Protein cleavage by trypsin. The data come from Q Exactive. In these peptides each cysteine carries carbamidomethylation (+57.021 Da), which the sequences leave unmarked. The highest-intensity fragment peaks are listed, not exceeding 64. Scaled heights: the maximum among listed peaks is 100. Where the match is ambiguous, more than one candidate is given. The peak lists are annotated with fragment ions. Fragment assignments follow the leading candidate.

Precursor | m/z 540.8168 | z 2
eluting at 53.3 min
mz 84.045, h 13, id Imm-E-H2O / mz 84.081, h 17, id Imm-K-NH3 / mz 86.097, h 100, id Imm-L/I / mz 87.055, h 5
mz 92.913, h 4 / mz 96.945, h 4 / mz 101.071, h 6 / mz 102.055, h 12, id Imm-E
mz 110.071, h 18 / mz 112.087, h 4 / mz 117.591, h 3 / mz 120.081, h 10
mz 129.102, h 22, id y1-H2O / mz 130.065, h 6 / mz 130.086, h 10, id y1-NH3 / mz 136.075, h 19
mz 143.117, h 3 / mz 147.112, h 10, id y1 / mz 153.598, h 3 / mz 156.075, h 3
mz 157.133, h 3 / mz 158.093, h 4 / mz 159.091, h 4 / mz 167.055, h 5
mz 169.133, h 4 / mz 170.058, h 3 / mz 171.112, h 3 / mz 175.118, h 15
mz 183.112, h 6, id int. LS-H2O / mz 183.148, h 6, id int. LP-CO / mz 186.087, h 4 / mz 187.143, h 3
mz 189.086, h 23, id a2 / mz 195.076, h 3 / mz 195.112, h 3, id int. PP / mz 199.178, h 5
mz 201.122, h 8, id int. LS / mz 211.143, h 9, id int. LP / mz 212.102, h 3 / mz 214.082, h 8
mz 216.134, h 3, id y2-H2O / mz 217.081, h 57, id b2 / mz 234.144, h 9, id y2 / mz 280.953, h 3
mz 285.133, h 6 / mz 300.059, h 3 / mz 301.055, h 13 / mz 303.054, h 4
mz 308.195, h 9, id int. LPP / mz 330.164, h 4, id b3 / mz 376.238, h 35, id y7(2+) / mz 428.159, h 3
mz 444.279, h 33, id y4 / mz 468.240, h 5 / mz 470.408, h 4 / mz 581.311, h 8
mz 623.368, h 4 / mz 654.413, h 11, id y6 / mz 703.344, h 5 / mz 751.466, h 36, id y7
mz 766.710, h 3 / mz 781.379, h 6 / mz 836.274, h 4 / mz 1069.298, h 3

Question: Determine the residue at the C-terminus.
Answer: K (lysine).

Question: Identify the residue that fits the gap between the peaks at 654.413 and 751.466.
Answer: The difference is 97.053, which corresponds to proline (P), residue mass 97.053.

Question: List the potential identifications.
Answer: SELPPIPLSK
Est. probability: 0.99

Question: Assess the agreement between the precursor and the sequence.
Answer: theoretical_mz=540.8186; error=-3.3 ppm.

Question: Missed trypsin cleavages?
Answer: Zero missed sites.